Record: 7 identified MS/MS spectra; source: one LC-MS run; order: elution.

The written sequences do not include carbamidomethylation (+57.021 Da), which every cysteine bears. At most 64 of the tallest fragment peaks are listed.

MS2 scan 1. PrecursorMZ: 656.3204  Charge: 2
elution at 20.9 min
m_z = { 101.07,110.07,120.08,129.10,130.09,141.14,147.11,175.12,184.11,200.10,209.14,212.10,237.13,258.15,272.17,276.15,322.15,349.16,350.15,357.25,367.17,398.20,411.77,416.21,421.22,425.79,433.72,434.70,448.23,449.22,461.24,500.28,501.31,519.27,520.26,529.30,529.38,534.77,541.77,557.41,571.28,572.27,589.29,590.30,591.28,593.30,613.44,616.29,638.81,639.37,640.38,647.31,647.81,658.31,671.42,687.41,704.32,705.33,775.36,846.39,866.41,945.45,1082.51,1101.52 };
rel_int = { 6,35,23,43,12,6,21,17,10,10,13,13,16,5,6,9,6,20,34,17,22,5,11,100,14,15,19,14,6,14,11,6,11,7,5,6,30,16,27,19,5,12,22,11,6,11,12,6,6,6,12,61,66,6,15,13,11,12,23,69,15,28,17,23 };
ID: QTHVAADQGQEK
Match confidence: confident
Monoisotopic mass: 1310.6215 Da | Intensity explained: 58% | Precursor neutral mass: 1310.626 Da | Order not fixed by the main ion series: Q1-T2, G9-Q10
Assigned peaks: a1 101.07, Imm-H 110.07, y1-H2O 129.10, y1-NH3 130.09, y1 147.11, HV-CO internal 209.14, b2-H2O 212.10, HV internal 237.13, y2-H2O 258.15, y2 276.15, b3-H2O 349.16, b3-NH3 350.15, b3 367.17, b4-H2O 448.23, b4-NH3 449.22, y4 461.24, b5-H2O 519.27, b5-NH3 520.26, y10++ 541.77, y5-H2O 571.28, y5-NH3 572.27, y5 589.29, b6-H2O 590.30, b6-NH3 591.28, prec-H2O++ 647.31, prec-NH3++ 647.81, y6 704.32, b7-H2O 705.33, y7 775.36, y8 846.39, y9 945.45, y10 1082.51

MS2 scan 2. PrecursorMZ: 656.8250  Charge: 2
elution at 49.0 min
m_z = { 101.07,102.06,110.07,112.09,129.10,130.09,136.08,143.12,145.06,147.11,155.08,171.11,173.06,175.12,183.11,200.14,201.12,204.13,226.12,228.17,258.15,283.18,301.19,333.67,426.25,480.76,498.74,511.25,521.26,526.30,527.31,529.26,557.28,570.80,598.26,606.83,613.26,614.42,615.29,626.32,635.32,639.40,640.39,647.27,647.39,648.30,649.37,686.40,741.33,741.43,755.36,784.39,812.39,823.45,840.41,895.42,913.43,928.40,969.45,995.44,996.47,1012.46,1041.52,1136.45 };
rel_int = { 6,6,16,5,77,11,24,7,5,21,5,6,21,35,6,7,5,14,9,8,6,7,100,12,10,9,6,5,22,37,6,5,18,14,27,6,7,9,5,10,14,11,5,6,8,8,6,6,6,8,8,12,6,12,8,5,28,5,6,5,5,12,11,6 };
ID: [Carbamyl]-EVKEEEPGAPGK
Match confidence: confident
Monoisotopic mass: 1311.6307 Da | Intensity explained: 54% | Precursor neutral mass: 1311.635 Da | Order not fixed by the main ion series: P7-A9
Assigned peaks: Imm-E 102.06, y1-H2O 129.10, y1-NH3 130.09, a1 145.06, y1 147.11, PG internal 155.08, b1 173.06, y2 204.13, PGA internal 226.12, VK internal 228.17, KE internal 258.15, y3-H2O 283.18, y3 301.19, y10++ 521.26, y6 526.30, b4 529.26, y11++ 570.80, y8 784.39, y9-H2O 895.42, y9 913.43, b9-NH3 995.44, b9 1012.46, y10 1041.52

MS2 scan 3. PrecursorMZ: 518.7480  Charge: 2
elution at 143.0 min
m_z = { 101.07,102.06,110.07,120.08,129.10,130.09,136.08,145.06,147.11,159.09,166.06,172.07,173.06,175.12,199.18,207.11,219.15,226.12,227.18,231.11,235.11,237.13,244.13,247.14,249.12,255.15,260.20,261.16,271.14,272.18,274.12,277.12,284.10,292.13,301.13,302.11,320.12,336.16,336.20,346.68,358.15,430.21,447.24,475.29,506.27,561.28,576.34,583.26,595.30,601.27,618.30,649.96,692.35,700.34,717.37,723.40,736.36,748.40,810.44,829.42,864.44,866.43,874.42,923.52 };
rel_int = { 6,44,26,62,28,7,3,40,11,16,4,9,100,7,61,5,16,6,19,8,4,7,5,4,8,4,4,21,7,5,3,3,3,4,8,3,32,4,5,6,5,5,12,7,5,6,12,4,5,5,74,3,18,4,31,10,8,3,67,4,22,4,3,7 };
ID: [Carbamyl]-EFVGNWNK
Match confidence: confident
Monoisotopic mass: 1035.4774 Da | Intensity explained: 61% | Precursor neutral mass: 1035.481 Da | Order not fixed by the main ion series: none
Assigned peaks: Imm-E 102.06, Imm-F 120.08, y1-H2O 129.10, y1-NH3 130.09, a1 145.06, y1 147.11, Imm-W 159.09, GN internal 172.07, b1 173.06, FV-CO internal 219.15, y2-NH3 244.13, FV internal 247.14, y2 261.16, VGN internal 271.14, a2 292.13, NW internal 301.13, b2-H2O 302.11, b2 320.12, y3-NH3 430.21, y3 447.24, y4 561.28, y5-NH3 601.27, y5 618.30, y6-NH3 700.34, y6 717.37, y7 864.44

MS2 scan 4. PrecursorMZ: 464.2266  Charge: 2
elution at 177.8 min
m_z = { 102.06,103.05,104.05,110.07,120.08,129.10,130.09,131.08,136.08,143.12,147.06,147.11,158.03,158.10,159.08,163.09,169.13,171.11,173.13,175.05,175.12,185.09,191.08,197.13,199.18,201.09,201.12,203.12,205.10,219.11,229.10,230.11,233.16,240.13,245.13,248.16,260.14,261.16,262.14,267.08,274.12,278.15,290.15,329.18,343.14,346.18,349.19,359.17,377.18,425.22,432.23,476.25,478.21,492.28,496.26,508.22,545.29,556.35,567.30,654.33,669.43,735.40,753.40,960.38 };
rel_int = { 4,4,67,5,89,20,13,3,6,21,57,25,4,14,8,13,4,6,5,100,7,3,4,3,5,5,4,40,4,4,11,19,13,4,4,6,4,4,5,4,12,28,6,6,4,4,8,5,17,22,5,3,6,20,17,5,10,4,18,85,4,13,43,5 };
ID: [Carbamyl]-MVSAAFMK
Match confidence: confident
Monoisotopic mass: 926.4354 Da | Intensity explained: 69% | Precursor neutral mass: 926.439 Da | Order not fixed by the main ion series: none
Assigned peaks: Imm-M 104.05, Imm-F 120.08, y1-H2O 129.10, y1-NH3 130.09, SA-CO internal 131.08, a1 147.06, y1 147.11, SA internal 159.08, b1 175.05, AF internal 219.11, SAA internal 230.11, y2-H2O 260.14, b2 274.12, y2 278.15, AAF internal 290.15, VSAA internal 329.18, b3-H2O 343.14, SAAF internal 377.18, y3 425.22, y4 496.26, y5 567.30, y6 654.33, y7 753.40

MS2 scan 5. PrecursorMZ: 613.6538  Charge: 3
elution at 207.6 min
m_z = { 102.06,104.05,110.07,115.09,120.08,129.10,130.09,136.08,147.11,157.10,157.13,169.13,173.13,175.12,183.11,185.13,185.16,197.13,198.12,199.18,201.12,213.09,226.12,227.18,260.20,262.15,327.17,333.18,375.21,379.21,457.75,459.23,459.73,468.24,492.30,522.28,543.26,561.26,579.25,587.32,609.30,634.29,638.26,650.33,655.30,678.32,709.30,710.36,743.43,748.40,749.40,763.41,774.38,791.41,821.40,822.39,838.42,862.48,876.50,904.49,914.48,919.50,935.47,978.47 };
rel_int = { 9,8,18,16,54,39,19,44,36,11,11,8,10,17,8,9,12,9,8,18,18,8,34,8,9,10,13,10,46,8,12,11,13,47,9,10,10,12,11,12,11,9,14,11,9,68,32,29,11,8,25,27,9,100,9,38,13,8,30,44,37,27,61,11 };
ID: [Carbamyl]-YRDTVLLPQTSFPMK
Match confidence: confident
Monoisotopic mass: 1837.9397 Da | Intensity explained: 66% | Precursor neutral mass: 1837.940 Da | Order not fixed by the main ion series: Y1-T4, P13-M14
Assigned peaks: Imm-M 104.05, Imm-F 120.08, y1-H2O 129.10, y1-NH3 130.09, Imm-Y 136.08, y1 147.11, TV-CO internal 173.13, TV-H2O internal 183.11, PQ-CO internal 198.12, LL-CO internal 199.18, TV internal 201.12, PQ internal 226.12, LL internal 227.18, PQT internal 327.17, y3 375.21, y8-H2O++ 459.23, y8-NH3++ 459.73, y8++ 468.24, y4 522.28, PQTSF internal 561.26, b4 579.25, y5 609.30, a5 650.33, b5 678.32, y6 710.36, a6 763.41, b6-NH3 774.38, b6 791.41, y7 838.42, a7 876.50, b7 904.49, y8 935.47

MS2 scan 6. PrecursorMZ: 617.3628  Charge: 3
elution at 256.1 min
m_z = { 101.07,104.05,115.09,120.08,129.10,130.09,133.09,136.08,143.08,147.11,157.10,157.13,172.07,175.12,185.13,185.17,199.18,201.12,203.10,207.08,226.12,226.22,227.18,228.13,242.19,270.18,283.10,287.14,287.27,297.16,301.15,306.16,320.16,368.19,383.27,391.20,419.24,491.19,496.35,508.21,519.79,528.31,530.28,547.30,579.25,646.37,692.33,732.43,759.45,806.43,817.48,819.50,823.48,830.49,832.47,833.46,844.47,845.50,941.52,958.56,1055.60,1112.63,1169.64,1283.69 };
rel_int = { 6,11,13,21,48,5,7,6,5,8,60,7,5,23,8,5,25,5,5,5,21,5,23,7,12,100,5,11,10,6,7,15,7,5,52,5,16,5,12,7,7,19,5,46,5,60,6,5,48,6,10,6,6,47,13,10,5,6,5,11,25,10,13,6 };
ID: [Carbamyl]-LIILANGGPQALVQIMR
Match confidence: confident
Monoisotopic mass: 1849.0608 Da | Intensity explained: 77% | Precursor neutral mass: 1849.067 Da | Order not fixed by the main ion series: none
Assigned peaks: Imm-Q 101.07, Imm-M 104.05, a1 129.10, b1 157.10, LA-CO internal 157.13, NG internal 172.07, y1 175.12, LA internal 185.13, II-CO internal 199.18, PQ internal 226.12, II internal 227.18, VQ internal 228.13, a2 242.19, b2 270.18, PQA internal 297.16, y2 306.16, b3 383.27, y3 419.24, b4 496.35, y9-NH3++ 519.79, y9++ 528.31, y4-NH3 530.28, y4 547.30, y5 646.37, y6 759.45, y7 830.49, y8-NH3 941.52, y8 958.56, y9 1055.60, y10 1112.63, y11 1169.64, y12 1283.69

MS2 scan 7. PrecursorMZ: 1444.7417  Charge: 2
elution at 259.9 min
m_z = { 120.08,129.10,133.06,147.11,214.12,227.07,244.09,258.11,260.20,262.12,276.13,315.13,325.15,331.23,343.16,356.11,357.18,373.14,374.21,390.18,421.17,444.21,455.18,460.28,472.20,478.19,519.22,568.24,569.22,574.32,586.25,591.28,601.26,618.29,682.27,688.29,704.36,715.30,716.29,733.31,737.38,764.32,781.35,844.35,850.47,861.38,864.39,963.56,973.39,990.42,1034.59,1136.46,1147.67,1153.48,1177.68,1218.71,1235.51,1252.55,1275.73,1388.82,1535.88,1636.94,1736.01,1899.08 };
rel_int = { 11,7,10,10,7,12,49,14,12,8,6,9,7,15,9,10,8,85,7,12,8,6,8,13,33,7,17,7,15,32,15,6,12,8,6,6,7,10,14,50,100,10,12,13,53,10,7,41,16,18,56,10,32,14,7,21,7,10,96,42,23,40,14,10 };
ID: DQEVNFQEYVTFLGALALIYNEALK
Match confidence: confident
Monoisotopic mass: 2887.4644 Da | Intensity explained: 92% | Precursor neutral mass: 2887.469 Da | Order not fixed by the main ion series: D1-Q2
Assigned peaks: Imm-F 120.08, y1-H2O 129.10, y1 147.11, VN internal 214.12, b2-NH3 227.07, b2 244.09, QE internal 258.11, y2 260.20, NF internal 262.12, FQ internal 276.13, NEA internal 315.13, EVN-H2O internal 325.15, y3 331.23, EVN internal 343.16, b3-NH3 356.11, QEV internal 357.18, b3 373.14, NFQ internal 390.18, QEY internal 421.17, b4-NH3 455.18, y4 460.28, b4 472.20, YNEA internal 478.19, NFQE internal 519.22, b5-H2O 568.24, b5-NH3 569.22, y5 574.32, b5 586.25, b6-H2O 715.30, b6-NH3 716.29, b6 733.31, y6 737.38, b7-NH3 844.35, y7 850.47, b7 861.38, y8 963.56, b8-NH3 973.39, b8 990.42, y9 1034.59, b9-NH3 1136.46, y10 1147.67, b9 1153.48, y11 1218.71, b10-NH3 1235.51, b10 1252.55, y12 1275.73, y13 1388.82, y14 1535.88, y15 1636.94, y16 1736.01, y17 1899.08

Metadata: This sample is of Homo sapiens origin. Experimental condition: material: cell line; strain: SNU119. The digesting enzyme was trypsin. Fragmented using HCD.